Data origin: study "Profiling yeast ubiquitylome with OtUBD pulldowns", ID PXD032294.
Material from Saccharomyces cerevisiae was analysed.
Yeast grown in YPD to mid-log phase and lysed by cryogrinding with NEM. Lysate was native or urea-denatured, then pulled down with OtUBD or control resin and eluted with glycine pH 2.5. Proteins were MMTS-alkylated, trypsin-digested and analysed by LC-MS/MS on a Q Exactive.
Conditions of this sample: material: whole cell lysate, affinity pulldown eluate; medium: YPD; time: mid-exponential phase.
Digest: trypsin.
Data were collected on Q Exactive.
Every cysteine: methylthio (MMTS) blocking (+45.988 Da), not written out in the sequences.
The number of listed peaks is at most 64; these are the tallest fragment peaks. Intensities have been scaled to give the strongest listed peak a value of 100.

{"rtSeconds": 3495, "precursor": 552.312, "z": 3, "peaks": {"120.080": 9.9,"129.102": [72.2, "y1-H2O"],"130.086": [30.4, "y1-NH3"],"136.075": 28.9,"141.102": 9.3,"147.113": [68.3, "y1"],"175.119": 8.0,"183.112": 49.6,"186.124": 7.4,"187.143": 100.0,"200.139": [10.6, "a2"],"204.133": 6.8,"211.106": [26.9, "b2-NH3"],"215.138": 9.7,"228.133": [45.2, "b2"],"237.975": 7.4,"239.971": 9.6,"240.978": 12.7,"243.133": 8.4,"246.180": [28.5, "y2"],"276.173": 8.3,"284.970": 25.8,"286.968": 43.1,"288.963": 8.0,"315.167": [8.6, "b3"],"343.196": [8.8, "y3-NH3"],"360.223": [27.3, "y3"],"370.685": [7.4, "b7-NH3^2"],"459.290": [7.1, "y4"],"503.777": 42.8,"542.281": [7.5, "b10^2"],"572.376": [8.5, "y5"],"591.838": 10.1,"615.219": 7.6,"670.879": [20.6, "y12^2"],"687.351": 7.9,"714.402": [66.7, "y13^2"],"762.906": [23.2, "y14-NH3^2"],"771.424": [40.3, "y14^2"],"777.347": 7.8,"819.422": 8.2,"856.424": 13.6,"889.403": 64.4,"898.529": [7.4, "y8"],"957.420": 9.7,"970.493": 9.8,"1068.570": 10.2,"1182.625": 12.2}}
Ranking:
1. LNSGTQRPTQIVNVK (prob. 99%)
Elemental formula: C70H123N23O23
Protein: DNA polymerase epsilon catalytic subunit A (POL2, P21951)
Position in protein: 1974-1988
Species: Saccharomyces cerevisiae
Stretches of unproven order: G4-R7, P8-Q10